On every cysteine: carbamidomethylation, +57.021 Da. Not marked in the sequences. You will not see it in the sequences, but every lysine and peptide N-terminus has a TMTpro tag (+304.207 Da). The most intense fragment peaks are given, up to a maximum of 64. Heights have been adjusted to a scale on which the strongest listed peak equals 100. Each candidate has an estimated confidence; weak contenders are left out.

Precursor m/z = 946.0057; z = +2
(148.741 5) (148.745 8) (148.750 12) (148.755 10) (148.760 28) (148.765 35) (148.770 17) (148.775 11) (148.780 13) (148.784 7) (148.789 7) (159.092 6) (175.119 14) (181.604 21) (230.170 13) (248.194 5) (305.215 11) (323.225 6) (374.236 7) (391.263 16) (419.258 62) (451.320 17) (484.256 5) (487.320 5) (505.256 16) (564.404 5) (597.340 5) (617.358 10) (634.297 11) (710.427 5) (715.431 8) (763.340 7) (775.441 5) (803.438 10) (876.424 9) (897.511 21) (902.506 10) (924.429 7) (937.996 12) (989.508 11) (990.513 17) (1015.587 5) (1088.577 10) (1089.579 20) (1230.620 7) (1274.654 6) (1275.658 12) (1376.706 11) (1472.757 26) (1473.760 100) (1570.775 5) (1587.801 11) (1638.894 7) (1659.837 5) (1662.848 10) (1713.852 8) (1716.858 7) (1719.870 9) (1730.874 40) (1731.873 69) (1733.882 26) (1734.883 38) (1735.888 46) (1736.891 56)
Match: NPTWVLLEECGLR - 0.99
Share of listed intensity explained: 25%
Bonds covered: 9 of 12
From protein: Gasdermin-D (Gsdmd, Q9D8T2)
Protein's organism: Mus musculus
Precursor neutral mass: 1889.997 Da
Order taken from the database: P2-T3, C10-L12
Annotated peaks: 419.258: b1+; 1472.757: y12+; 391.263: a1+; 505.256: y4+; 175.119: y1+; 634.297: y5+; 989.508: y8+; 305.215: whole tag; 617.358: b3+; 902.506: b5+; 803.438: b4+; 1088.577: y9+; 876.424: y7+; 763.340: y6+; 1274.654: y10+; 159.092: immonium W; 1015.587: b6+; 775.441: a4+; 710.427: int PTWVLL; 484.256: int PTWV; 597.340: int PTWVL

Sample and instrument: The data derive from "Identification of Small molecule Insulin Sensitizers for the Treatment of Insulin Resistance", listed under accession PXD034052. The sample was prepared from Mus musculus. The study develops a luminescence-based high-throughput assay for GLUT4 translocation and identifies a small-molecule insulin sensitizer that acts through Unc119 proteins, independently of PPAR. Proteomics samples were TMTpro 16-plex labelled, pooled and fractionated, so each run holds a mix of conditions. Sample details: multiplex: pooled TMTpro-16plex channels of mixed experimental conditions. Proteins were subjected to digestion with trypsin. Tandem mass spectra were obtained on Orbitrap Eclipse by means of HCD fragmentation.